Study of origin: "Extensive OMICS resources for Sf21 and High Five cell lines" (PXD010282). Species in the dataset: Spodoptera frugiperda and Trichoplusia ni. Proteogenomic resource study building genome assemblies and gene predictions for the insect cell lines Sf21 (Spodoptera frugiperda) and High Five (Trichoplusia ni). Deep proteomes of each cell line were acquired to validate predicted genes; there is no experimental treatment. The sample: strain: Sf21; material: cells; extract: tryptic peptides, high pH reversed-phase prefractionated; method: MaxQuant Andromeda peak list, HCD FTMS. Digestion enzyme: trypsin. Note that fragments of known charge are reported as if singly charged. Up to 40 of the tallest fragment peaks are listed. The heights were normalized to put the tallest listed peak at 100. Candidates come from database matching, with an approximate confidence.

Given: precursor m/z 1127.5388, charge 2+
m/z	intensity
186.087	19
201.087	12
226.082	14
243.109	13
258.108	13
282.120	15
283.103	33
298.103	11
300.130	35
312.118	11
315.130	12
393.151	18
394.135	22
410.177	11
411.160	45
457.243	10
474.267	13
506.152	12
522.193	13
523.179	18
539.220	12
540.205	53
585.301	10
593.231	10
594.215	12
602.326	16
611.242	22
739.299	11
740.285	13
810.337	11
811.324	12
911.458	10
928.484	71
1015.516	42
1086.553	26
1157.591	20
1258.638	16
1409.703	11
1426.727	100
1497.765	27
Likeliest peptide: QNGQEAEAPATAASPTQQQQAK, high
PTMs: none
Chemical formula: C91H148N30O37
Calculated monoisotopic mass: 2253.0622 Da
Error: +0.4 ppm
Share of listed intensity explained: 85%
Cleavages seen: 11 of 21
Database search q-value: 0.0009
Residues whose order the peaks leave open: Q1-N2, Q4-E7, P9-A10, P15-Q17, Q19-K22
Fragment ions: int. GQ (186.087) | int. EA (201.087) | b2-17 (226.082) | b2 (243.109) | int. QE (258.108) | b3-18 (282.120) | b3-17 (283.103) | b3 (300.130) | int. GQE (315.130) | b4-18 (410.177) | b4-17 (411.160) | y4-17 (457.243) | y4 (474.267) | b5-18 (539.220) | b5-17 (540.205) | y5-17 (585.301) | y5 (602.326) | b6-17 (611.242) | b7-18 (739.299) | b7-17 (740.285) | b8-18 (810.337) | b8-17 (811.324) | y8-17 (911.458) | y8 (928.484) | y9 (1015.516) | y10 (1086.553) | y11 (1157.591) | y12 (1258.638) | y14-17 (1409.703) | y14 (1426.727) | y15 (1497.765)